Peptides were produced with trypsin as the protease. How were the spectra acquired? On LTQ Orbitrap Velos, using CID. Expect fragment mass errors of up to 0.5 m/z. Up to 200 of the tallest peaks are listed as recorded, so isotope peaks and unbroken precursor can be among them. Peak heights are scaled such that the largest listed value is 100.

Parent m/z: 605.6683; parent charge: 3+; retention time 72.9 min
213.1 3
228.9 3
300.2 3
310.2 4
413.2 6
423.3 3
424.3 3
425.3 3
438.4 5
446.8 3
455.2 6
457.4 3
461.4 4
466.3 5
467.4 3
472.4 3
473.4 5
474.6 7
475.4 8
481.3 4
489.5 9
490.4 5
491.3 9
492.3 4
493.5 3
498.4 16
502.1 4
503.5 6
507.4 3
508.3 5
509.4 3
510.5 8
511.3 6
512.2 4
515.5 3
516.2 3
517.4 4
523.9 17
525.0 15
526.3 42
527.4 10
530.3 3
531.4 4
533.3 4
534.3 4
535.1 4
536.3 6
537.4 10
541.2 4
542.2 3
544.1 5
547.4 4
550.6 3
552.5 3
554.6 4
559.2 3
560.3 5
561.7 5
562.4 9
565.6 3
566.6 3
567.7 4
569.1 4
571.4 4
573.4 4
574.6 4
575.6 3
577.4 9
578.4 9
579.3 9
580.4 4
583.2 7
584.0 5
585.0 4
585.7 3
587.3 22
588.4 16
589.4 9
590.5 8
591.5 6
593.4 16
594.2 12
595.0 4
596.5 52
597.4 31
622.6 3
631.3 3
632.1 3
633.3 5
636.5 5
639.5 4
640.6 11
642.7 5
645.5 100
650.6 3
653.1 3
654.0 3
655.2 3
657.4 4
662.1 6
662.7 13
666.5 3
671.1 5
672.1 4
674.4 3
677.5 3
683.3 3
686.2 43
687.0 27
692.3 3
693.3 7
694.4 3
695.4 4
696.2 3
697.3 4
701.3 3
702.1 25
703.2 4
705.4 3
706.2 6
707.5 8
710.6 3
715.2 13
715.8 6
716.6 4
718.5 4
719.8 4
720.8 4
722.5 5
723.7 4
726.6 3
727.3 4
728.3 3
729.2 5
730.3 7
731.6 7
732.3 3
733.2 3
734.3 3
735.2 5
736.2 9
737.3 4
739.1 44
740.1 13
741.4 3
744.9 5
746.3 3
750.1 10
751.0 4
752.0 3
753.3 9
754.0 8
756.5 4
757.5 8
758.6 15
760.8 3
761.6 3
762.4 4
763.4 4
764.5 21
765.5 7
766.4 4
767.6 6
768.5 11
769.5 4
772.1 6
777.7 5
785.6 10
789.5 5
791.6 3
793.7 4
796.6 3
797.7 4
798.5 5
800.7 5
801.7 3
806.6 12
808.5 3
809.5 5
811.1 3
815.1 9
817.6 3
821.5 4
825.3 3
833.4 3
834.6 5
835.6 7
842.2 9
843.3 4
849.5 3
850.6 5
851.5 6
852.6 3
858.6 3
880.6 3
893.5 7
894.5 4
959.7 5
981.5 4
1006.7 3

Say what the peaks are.
310.2 → y2
764.5 → y7
893.5 → y8
645.5 → y12++
702.1 → y13++
758.6 → y14++
815.1 → y15++
300.2 → b3
413.2 → b4
640.6 → b13++
753.3 → b15++
526.3 → b5 or b10++
765.5 → y7 isotope
894.5 → y8 isotope

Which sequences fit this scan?
ADILLAPDIEGGNILYK, 99%

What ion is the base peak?
At m/z 645.5 the ion is y12++, which denotes the last 12 residues (APDIEGGNILYK), charge 2+.

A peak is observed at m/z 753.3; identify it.
Ion b15++ is the peak at m/z 753.3: the first 15 residues (ADILLAPDIEGGNIL), charge 2+.

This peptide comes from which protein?
Phosphate butyryltransferase (ptb, Q18CK4), residues 237 to 253.

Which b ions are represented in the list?
b3, b4, b13 and b15.